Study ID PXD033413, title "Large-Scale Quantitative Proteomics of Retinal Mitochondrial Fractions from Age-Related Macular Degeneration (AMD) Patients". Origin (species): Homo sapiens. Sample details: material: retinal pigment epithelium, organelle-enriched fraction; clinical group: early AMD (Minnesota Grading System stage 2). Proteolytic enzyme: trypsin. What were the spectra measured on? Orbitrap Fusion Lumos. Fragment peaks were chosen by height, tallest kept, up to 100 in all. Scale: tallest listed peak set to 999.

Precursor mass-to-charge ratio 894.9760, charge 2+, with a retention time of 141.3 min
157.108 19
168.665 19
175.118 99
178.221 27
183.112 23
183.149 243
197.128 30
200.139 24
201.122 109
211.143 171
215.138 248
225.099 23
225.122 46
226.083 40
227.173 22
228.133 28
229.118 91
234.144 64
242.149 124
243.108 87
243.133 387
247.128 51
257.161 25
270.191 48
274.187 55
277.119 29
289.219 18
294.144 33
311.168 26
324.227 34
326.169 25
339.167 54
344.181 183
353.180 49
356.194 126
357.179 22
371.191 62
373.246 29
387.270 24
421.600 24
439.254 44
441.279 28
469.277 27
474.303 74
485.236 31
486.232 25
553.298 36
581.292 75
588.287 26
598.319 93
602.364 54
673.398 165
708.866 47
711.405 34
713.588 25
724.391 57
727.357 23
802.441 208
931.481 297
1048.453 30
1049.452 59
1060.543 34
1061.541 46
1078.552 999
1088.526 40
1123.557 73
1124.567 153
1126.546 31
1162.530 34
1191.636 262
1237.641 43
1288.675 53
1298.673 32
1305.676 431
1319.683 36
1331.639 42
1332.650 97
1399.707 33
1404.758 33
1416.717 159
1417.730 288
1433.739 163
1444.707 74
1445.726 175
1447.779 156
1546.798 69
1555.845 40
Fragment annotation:
157.108	y1-H2O
175.118	y1
183.112	internal-SL-H2O
200.139	internal-NI-CO
201.122	internal-SL
215.138	a2
225.122	b2-H2O
228.133	internal-NI
242.149	internal-IQ
243.108	internal-QN
243.133	b2
257.161	y2-NH3
274.187	y2
277.119	internal-FE
353.180	internal-EIQ-H2O
356.194	internal-IQN
371.191	internal-EIQ
387.270	y3
469.277	internal-IQNI
474.303	y4
485.236	internal-EIQN
581.292	b5-NH3
598.319	b5
602.364	y5
673.398	y6
711.405	b6
802.441	y7
931.481	y8
1060.543	y9-H2O
1078.552	y9
1191.636	y10
1305.676	y11
1416.717	y12-NH3
1433.739	y12
Top candidate: IEIQNIFEEAQSLVR 99%
Mods: none; Molecular formula: C79H129N21O26; Monoisotopic mass: 1787.9418 Da; Intensity explained: 59%; Source protein: BAG family molecular chaperone regulator 5 (BAG5, Q9UL15); Taxon: Homo sapiens; Measured neutral mass: 1787.937 Da